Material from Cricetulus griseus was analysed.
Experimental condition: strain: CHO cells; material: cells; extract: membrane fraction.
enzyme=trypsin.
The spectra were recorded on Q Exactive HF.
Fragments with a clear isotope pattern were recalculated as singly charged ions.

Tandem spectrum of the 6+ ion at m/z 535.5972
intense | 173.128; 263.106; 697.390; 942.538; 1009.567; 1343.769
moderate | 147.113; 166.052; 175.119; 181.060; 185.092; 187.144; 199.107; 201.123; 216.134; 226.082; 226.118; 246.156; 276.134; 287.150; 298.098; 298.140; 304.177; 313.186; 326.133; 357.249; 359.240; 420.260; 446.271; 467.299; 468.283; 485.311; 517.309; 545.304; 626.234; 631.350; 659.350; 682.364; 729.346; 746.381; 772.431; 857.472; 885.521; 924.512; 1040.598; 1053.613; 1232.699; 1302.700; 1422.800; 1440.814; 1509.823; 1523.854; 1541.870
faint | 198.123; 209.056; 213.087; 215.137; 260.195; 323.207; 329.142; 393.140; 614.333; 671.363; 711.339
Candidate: SLENETLNKEEDC(+57.02)HSPTSKPSKPDQPLK
Confidence: high
Modified residues: carbamidomethylation on C13; Formula: C134H218N38O51S; Bonds covered: 9 of 27; Protein: Eukaryotic translation initiation factor 4B (Eif4b, G3IH96); Protein positions: 450-477; Measured neutral mass: 3207.540 Da; Order not fixed by the main ion series: S1-L2, E3-H14, P16-K19, P20-K22, P23-D24
Ions assigned:
  147.113 y1
  260.195 y2
  357.249 y3
  485.311 y4
  697.390 y6
  1009.567 y9
  1422.800 y13
  1509.823 y14
  201.123 b2
  467.299 y4-18
  468.283 y4-17
  173.128 a2
  313.186 int(SKP)